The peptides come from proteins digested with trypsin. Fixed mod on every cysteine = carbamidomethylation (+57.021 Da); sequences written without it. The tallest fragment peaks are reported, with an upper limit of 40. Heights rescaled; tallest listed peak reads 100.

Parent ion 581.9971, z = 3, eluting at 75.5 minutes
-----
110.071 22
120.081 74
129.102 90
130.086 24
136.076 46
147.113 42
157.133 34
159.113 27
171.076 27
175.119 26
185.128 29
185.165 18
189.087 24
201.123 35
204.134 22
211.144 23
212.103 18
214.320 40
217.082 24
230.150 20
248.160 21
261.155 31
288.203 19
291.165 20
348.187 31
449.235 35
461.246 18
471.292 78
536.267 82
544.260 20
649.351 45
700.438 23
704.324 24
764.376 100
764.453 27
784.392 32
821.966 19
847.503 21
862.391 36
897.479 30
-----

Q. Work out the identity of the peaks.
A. 147.113 y1 | 261.155 y2 | 471.292 y4 | 700.438 y6 | 847.503 y7 | 764.453 y13 2+ | 821.966 y14 2+ | 217.082 b2 | 784.392 b7 | 897.479 b8 | 129.102 y1-H2O | 130.086 y1-NH3 | 189.087 a2 | 120.081 immonium F

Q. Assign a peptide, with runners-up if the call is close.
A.
1) TDNSRPLLFTKPINK (very high)